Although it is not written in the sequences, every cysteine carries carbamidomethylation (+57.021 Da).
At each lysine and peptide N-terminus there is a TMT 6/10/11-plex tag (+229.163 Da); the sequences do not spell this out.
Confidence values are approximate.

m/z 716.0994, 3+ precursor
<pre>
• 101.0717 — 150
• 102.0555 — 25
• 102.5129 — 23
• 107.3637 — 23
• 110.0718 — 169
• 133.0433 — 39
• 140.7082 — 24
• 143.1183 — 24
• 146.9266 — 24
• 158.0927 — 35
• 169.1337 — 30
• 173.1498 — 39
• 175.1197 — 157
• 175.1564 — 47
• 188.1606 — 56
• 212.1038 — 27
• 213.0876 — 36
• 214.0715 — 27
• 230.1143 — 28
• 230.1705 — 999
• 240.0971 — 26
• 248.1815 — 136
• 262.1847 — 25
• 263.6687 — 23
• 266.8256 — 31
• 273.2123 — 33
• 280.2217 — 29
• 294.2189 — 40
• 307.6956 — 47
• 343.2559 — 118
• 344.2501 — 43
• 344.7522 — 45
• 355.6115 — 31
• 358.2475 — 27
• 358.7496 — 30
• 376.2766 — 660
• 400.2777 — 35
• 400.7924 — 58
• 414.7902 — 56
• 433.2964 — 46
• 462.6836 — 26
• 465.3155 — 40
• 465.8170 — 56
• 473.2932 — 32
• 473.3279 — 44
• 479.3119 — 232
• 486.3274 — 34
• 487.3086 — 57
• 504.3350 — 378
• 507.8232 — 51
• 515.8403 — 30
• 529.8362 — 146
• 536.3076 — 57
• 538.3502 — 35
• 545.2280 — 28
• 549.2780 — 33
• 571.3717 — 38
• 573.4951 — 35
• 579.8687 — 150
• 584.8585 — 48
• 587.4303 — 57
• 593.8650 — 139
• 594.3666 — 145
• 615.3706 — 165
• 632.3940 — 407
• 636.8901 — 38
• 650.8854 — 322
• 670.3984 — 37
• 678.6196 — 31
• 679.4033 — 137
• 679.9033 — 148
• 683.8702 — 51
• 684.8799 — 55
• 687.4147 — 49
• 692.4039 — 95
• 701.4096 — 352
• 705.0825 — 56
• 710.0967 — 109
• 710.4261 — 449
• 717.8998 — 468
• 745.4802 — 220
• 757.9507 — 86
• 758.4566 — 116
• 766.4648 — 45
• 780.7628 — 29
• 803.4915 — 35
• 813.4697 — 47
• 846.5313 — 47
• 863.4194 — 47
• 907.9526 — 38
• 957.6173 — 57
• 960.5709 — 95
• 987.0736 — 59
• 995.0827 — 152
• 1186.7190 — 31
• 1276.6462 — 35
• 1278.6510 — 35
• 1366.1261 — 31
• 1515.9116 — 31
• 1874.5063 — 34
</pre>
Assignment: KQLETQNTLQQK
Chance of being right: 99%
Other contenders: none in contention
Elemental formula: C85[13C]12H167N22[15N]3O28
Calculated monoisotopic mass: 2145.2726 Da
Intensity explained: 61%
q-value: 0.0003
Protein match: Translocated promoter region, nuclear basket protein (TPR, I3KIE9)
Organism: Oreochromis niloticus
Residues the ladder does not order: none
Fragment annotation: 101.0717: immonium Q, 102.0555: immonium E, 212.1038: internal-TQ-H2O, 230.1143: internal-TQ, 230.1705: intact tag, 294.2189: b1²⁺, 358.2475: b2²⁺, 376.2766: y1, 414.7902: b3²⁺, 479.3119: b4²⁺, 486.3274: y2-H2O, 487.3086: y2-NH3, 504.3350: y2, 529.8362: b5²⁺, 536.3076: y7-NH3²⁺, 584.8585: b6-H2O²⁺, 587.4303: b1, 593.8650: b6²⁺, 594.3666: b6²⁺ M+1, 615.3706: y3-NH3, 632.3940: y3, 650.8854: b7²⁺, 692.4039: b8-H2O²⁺, 701.4096: b8²⁺, 710.0967: prec-H2O³⁺, 710.4261: prec-NH3³⁺, 745.4802: y4, 757.9507: b9²⁺, 758.4566: b9²⁺ M+1, 813.4697: b10-NH3²⁺, 846.5313: y5, 957.6173: b4, 960.5709: y6, 1186.7190: b6

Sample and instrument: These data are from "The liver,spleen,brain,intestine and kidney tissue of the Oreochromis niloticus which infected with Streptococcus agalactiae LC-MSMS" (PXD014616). organism=Oreochromis niloticus niloticus. Sample details: fraction: 5. The protease here was trypsin. Fragmentation was carried out by HCD, with Q Exactive as the instrument.